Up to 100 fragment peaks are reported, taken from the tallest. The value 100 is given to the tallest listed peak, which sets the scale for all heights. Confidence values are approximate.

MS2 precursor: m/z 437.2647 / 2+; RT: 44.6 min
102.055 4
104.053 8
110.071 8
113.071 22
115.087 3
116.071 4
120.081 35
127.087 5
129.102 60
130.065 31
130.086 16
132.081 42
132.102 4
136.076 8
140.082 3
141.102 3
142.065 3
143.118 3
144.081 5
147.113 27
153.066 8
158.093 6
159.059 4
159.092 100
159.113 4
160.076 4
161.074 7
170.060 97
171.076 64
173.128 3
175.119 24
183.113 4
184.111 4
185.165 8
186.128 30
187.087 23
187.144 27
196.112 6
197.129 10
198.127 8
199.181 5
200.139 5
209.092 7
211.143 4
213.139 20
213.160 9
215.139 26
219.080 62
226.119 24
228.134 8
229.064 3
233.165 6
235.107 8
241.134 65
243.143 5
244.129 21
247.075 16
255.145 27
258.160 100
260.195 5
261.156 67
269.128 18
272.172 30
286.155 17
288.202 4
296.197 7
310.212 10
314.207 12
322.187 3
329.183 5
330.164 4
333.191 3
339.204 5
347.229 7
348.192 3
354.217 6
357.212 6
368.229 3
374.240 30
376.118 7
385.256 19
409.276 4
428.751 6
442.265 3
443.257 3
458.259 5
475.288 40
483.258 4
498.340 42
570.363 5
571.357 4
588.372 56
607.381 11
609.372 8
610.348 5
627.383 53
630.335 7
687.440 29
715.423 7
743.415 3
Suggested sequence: WVITLNK [99%]
Chemical formula: C42H68N10O10 | Intensity explained: 36% | Bonds covered: 6 of 6 | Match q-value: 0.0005 | Protein match: Eukaryotic translation initiation factor 4E1 (eIF4E1, P48598) | Protein positions: 157-163 | Neutral mass: 872.515 Da | Order not shown by the fragments: none
Assignments: {"y1 +K": 147.113, "y2 +N": 261.156, "y3 +L": 374.240, "y4 +T": 475.288, "y5 +I": 588.372, "y6 +V": 687.440, "b2 +WV": 286.155, "y1-H2O": 129.102, "y1-NH3": 130.086, "y2-NH3": 244.129, "y3-NH3": 357.212, "y4-NH3": 458.259, "y5-H2O": 570.363, "a2": 258.160, "precursor-NH3²⁺": 428.751, "internal VIT-H2O": 296.197, "internal VIT": 314.207, "internal TLN": 329.183, "internal ITLN": 442.265, "immonium W": 159.092}
Another precursor seems to contribute: DMELLPR/2 at m/z 437.23, with y1 175.119, b2 247.075, y2 272.172, b3 376.118, y3 385.256, y4 498.340, y5 627.383

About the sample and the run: The material is from Drosophila melanogaster. Experimental condition: strain: w1118; material: ovary; genotype: wild type (control); time: 3-5 days old; treatment: Nxf3 immunoprecipitation; extract: anti-Nxf3 immunoprecipitate, on-bead trypsin digest. The digestion used trypsin. Peptides were fragmented with HCD and the spectra were recorded on Q Exactive HF.